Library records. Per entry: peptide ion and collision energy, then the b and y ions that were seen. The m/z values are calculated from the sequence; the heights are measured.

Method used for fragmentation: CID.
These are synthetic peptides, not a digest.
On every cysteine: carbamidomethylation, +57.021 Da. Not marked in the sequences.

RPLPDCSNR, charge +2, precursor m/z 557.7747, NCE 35
254.161 [6] b2
367.245 [6] b3
374.656 [4] y6²⁺
464.298 [6] b4
479.724 [6] y8²⁺
536.225 [100] y4
579.325 [86] b5
739.356 [2] b6
748.304 [10] y6
826.388 [4] b7
861.388 [6] y7
940.431 [8] b8
958.441 [29] y8

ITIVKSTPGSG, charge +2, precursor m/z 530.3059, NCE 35
215.139 [25] b2
317.146 [43] y4
328.223 [5] b3
418.193 [7] y5
423.240 [18] y9²⁺
427.292 [23] b4
449.274 [2] b9²⁺
473.764 [8] y10²⁺
492.790 [46] b10²⁺
505.225 [7] y6
555.386 [6] b5
633.320 [40] y7
642.419 [6] b6
732.389 [54] y8
743.466 [39] b7
845.473 [100] y9
897.540 [5] b9
946.520 [9] y10

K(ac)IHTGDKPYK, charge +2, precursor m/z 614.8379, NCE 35
284.197 [12] b2
310.176 [6] y2
404.714 [2] y7²⁺
407.229 [42] y3
411.727 [2] b7²⁺
421.256 [24] b3
460.253 [3] b8²⁺
473.243 [42] y8²⁺
522.303 [15] b4
529.785 [5] y9²⁺
535.324 [87] y4
541.785 [29] b9²⁺
579.325 [6] b5
650.351 [4] y5
694.352 [100] b6
707.372 [21] y6
808.420 [36] y7
822.447 [46] b7
919.500 [2] b8
945.479 [61] y8
1058.563 [2] y9
1082.563 [18] b9

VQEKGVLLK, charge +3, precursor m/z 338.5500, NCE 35
147.113 [10] y1
187.144 [6] y3²⁺
228.134 [27] b2
236.678 [4] y4²⁺
243.140 [2] b4²⁺
260.197 [10] y2
265.189 [2] y5²⁺
321.184 [13] b6²⁺
329.237 [10] y6²⁺
357.177 [4] b3
373.281 [38] y3
377.727 [6] b7²⁺
393.758 [100] y7²⁺
434.269 [15] b8²⁺
457.787 [79] y8²⁺
472.349 [2] y4
485.272 [2] b4
529.371 [10] y5
542.293 [2] b5
641.362 [4] b6
754.446 [2] b7

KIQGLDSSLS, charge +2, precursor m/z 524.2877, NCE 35
219.134 [5] y2
242.186 [4] b2
270.679 [2] b5²⁺
306.166 [2] y3
370.245 [14] b3
371.708 [5] b7²⁺
393.198 [8] y4
415.224 [7] b8²⁺
427.266 [4] b4
471.766 [100] b9²⁺
508.225 [38] y5
540.350 [57] b5
621.309 [3] y6
655.377 [11] b6
678.330 [16] y7
742.409 [5] b7
806.389 [7] y8
829.441 [30] b8
942.525 [26] b9

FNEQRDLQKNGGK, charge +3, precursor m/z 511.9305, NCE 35
204.134 [3] y2
261.156 [18] y3
262.119 [21] b2
316.180 [5] y6²⁺
338.164 [2] b5²⁺
372.722 [9] y7²⁺
375.199 [4] y4
391.161 [9] b3
395.678 [6] b6²⁺
452.220 [20] b7²⁺
503.294 [100] y5
516.249 [1] b8²⁺
519.220 [2] b4
572.315 [37] y10²⁺
580.296 [11] b9²⁺
631.352 [14] y6
636.836 [76] y11²⁺
637.318 [64] b10²⁺
675.321 [2] b5
694.339 [51] b12²⁺
744.436 [3] y7
790.348 [8] b6
859.463 [2] y8
903.432 [3] b7
1031.490 [1] b8

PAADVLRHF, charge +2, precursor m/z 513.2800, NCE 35
166.086 [50] y1
169.097 [23] b2
240.134 [12] b3
303.145 [15] y2
336.203 [8] y5²⁺
355.161 [35] b4
393.716 [4] y6²⁺
429.235 [42] y7²⁺
430.741 [100] b8²⁺
454.230 [19] b5
459.246 [54] y3
464.754 [31] y8²⁺
567.314 [8] b6
572.330 [50] y4
671.399 [42] y5
723.415 [31] b7
786.426 [27] y6
857.463 [50] y7
860.474 [46] b8
928.500 [15] y8

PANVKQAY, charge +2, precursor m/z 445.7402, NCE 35
169.097 [36] b2
182.081 [71] y1
253.118 [25] y2
255.140 [3] y4²⁺
283.140 [39] b3
319.685 [3] b6²⁺
355.203 [68] b7²⁺
361.695 [2] y6²⁺
381.177 [15] y3
382.208 [49] b4
397.214 [8] y7²⁺
509.272 [42] y4
510.303 [25] b5
608.340 [33] y5
638.362 [18] b6
709.399 [65] b7
722.383 [100] y6
793.420 [36] y7